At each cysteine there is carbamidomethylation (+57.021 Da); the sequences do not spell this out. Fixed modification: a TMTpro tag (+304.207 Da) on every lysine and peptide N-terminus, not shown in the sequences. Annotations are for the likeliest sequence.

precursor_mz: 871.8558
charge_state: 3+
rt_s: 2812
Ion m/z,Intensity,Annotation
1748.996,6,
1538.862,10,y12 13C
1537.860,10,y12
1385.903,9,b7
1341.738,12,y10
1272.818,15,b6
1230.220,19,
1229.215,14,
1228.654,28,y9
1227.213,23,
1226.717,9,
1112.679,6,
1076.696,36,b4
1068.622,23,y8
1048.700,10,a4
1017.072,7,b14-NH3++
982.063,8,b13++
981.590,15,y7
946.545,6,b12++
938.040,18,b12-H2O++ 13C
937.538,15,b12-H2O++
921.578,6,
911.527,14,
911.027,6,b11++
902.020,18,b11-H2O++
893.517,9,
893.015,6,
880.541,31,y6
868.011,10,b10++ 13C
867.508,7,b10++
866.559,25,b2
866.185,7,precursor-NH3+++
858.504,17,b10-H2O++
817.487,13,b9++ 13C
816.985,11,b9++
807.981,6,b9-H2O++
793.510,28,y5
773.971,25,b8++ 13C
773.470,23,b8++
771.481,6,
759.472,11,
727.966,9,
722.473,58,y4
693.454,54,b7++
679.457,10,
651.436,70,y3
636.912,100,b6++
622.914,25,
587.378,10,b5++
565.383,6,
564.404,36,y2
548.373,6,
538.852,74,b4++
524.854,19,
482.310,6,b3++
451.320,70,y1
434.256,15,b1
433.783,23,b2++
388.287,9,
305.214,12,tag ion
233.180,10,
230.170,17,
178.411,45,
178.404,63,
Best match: EKPLPVICSTSAASLK
Confidence: very high, 99%
Lower-ranked matches: none close
Modifications: only the fixed ones; Elemental formula: C98[13C]21H204N22[15N]6O33S; Theoretical neutral mass: 2612.5393 Da; Precursor error: +2.4 ppm; Share of listed intensity explained: 74%; Bond coverage: 15 of 15; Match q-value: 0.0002; Measured neutral mass: 2612.546 Da; Order not fixed by the main ion series: none

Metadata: This sample is of Homo sapiens origin. Cells lysed in 8 M urea/EPPS, reduced (TCEP), alkylated (iodoacetamide), methanol-chloroform precipitated, trypsin digested, TMT labelled and fractionated; analysed on Orbitrap Fusion Lumos. The proteins had been digested by trypsin. Peptides were fragmented with HCD and the spectra were recorded on Orbitrap Fusion Lumos.